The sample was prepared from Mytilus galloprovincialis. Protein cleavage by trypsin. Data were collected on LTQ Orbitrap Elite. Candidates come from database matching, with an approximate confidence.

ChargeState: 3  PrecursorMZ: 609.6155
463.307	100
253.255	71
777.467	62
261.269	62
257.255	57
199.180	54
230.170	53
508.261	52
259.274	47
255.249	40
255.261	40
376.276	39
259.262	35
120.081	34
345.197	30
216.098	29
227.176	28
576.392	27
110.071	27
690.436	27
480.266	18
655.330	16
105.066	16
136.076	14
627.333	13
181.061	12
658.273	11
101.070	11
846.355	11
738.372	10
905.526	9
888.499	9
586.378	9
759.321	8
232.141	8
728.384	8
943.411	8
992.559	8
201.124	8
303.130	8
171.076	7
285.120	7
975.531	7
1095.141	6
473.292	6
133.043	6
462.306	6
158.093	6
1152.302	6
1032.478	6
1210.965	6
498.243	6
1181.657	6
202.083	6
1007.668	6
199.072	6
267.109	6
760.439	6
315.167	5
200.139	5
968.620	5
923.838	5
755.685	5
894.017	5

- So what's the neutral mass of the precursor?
  Using (m/z − 1.00728) × 3, the mass is 1825.825 Da.

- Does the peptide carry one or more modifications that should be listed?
  Yes, list a TMT 6/10/11-plex tag on the N-terminus and carbamidomethylation on C9.

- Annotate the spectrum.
  232.141 -> y2 +GR | 498.243 -> y4 +HE | 658.273 -> y5 +C(+57.02) | 759.321 -> y6 +T | 846.355 -> y7 +S | 943.411 -> y8 +P | 345.197 -> b1 +(+229.16)-D | 508.261 -> b2 +Y | 655.330 -> b3 +F | 158.093 -> y1-NH3 | 738.372 -> b4-H2O | 480.266 -> a2 | 627.333 -> a3 | 101.070 -> imm(Q) | 110.071 -> imm(H) | 120.081 -> imm(F) | 133.043 -> imm(C(cam)) | 136.076 -> imm(Y) | 230.170 -> whole tag

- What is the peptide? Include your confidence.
  #1 (+229.16)-DYFTQPSTC(+57.02)HEGR: 0.99